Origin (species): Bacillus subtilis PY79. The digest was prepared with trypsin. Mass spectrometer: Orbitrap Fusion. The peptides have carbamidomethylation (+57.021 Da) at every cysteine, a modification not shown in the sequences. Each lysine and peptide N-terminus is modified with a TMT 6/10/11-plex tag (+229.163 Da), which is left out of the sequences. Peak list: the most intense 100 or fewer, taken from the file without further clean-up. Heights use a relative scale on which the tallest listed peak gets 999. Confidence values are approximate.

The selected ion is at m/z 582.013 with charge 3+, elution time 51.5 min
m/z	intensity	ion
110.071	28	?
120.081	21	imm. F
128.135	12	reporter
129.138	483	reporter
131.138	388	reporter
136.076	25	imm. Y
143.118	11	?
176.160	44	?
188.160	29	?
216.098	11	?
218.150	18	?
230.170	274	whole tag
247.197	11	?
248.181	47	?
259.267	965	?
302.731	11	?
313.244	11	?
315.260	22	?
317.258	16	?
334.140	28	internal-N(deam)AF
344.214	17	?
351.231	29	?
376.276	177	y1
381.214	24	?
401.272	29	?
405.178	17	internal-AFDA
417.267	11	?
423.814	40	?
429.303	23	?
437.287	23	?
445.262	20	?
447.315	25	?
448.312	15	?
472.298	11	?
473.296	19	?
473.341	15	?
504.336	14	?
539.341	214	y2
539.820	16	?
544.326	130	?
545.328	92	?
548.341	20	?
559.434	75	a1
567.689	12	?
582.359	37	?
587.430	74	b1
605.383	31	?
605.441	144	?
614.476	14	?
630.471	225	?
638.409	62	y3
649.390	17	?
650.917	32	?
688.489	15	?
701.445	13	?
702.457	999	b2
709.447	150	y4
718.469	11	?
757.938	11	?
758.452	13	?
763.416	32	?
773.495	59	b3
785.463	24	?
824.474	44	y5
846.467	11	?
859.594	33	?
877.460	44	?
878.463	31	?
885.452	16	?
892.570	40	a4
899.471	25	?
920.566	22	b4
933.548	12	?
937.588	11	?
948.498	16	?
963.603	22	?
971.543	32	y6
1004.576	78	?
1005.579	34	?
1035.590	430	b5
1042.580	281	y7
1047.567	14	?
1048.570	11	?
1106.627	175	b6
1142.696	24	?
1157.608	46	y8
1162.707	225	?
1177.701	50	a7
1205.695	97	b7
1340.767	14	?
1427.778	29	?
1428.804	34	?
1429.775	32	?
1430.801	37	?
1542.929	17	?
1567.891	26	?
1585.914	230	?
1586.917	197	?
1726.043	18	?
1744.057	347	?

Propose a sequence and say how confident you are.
{"KN(deam)AFDAVYK": "99%"}

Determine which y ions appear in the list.
y1, y2, y3, y4, y5, y6, y7 and y8.

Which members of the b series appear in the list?
b1, b2, b3, b4, b5, b6 and b7.

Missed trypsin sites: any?
1, namely after K1.

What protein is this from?
Oligopeptidase PepF (pepF, O31605), residues 281 to 289.